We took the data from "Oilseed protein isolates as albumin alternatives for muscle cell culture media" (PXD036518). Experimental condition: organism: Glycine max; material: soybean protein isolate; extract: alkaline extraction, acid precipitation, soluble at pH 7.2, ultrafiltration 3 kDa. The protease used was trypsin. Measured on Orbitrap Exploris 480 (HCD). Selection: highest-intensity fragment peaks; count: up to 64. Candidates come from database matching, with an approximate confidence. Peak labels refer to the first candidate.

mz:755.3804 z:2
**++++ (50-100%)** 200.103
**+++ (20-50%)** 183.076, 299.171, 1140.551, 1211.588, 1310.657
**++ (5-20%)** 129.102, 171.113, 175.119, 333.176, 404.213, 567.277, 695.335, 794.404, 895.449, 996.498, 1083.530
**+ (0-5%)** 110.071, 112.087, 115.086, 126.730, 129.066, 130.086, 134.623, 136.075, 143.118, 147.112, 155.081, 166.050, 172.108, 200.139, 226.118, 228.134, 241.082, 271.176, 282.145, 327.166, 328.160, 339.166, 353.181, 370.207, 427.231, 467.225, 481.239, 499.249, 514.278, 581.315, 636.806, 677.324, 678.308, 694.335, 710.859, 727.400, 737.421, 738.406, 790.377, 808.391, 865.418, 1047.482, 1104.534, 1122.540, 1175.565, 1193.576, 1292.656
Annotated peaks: {"y1 +K": 147.112, "y3 +GE": 333.176, "y7": 794.404, "y8 +T": 895.449, "y9 +T": 996.498, "y10 +S": 1083.530, "y11 +G": 1140.551, "y12 +A": 1211.588, "b2 +AK[Formyl]": 228.134, "b3 +A": 299.171, "b4 +A": 370.207, "b5 +G": 427.231, "y1-H2O": 129.102, "y1-NH3": 130.086, "y11-H2O": 1122.540, "y12-H2O": 1193.576, "y14-H2O^2": 710.859, "b3-NH3": 282.145, "b4-NH3": 353.181, "a2": 200.139, "a3": 271.176, "int(AG)": 129.066, "int(AQ-CO)": 172.108, "int(AQ)": 200.103, "imm Y": 136.075}
Candidate peptides:
1) AK[Formyl]AAGSTTAQYVGEK (very likely)
Elemental formula: C64H104N18O24; Intensity explained: 67%; Protein match: Seed biotin-containing protein SBP65 (GLYMA_06G283900, A0A0R0JWF4); Taxon: Glycine max; Measured neutral mass: 1508.746 Da; Order not fixed by the main ion series: A1-K2, A9-V12, G13-E14